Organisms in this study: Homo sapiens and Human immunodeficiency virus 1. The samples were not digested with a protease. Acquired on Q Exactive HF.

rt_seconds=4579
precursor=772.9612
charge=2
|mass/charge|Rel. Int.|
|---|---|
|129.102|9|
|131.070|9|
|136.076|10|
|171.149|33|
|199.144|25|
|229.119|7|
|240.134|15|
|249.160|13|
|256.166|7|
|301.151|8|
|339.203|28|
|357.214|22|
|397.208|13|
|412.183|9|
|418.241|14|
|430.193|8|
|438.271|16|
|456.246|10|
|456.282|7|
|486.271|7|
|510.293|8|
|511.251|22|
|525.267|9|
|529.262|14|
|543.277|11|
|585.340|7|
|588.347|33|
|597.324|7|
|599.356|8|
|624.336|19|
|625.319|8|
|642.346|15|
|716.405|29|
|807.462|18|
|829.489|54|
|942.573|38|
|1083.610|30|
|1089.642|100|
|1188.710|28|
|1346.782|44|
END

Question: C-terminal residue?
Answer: G = glycine.

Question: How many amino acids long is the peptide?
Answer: Number of residues: 15.

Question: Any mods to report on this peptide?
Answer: No, there is none to report.

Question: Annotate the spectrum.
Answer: {"171.149": "a2", "199.144": "b2", "256.166": "b3", "339.203": "b4-H2O", "357.214": "b4", "418.241": "y4", "438.271": "b5-H2O", "456.282": "b5", "585.340": "b6-H2O", "588.347": "y6", "716.405": "y7", "829.489": "y8", "942.573": "y9", "1089.642": "y10", "1188.710": "y11", "1346.782": "y13"}

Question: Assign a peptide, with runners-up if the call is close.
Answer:
  VVGTVFIIQGLRSVG (confidence 99%)